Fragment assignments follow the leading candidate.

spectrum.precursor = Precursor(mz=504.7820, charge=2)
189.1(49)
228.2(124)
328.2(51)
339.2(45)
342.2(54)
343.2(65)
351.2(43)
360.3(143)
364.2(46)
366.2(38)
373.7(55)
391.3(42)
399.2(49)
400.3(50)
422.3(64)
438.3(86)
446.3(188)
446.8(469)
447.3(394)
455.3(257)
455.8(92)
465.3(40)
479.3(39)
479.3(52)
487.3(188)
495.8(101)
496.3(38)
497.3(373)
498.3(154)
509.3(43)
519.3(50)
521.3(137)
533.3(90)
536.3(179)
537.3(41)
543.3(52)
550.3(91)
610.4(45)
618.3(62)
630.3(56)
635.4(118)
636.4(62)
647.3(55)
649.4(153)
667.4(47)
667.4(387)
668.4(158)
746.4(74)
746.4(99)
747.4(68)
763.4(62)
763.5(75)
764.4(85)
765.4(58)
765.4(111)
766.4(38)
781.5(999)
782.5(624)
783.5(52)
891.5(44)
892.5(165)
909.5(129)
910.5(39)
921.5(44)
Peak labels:
ion	m/z
y3	360.3
y4	497.3
y5	610.4
y6	667.4
y7	781.5
y7(2+)	391.3
y8	909.5
y8(2+)	455.3
b2	228.2
b4	399.2
b6	649.4
b7	763.5
y3-NH3	343.2
y4-H2O	479.3
y7-NH3	764.4
y8-H2O	891.5
y8-NH3	892.5
b7-NH3	746.4
parent-H2O(2+)	495.8
y4+i	498.3
y6+i	668.4
y7+i	782.5
y8+i	910.5
Rank 1: VQNGLHNVK
Conf.: very high
Mods: none
Theoretical neutral mass: 1007.5512 Da
Error: -1.8 ppm
Matched intensity: 55%
Cleavages seen: 7 of 8
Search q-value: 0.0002
Source protein: V-type proton ATPase subunit H (VMA13, P41807)
Location: 151-159
Organism: Saccharomyces cerevisiae
Specificity: one end was not made by the enzyme
Order not shown by the fragments: V8-K9

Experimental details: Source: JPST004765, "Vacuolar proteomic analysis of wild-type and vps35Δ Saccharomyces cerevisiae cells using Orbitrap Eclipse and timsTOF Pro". Material from Saccharomyces cerevisiae was analysed. The sample: strain: BY4741; material: isolated vacuoles; genotype: wild type; time: stationary phase. Digestion enzyme: trypsin. Fragments were measured at unit resolution, so match them within 0.5 m/z.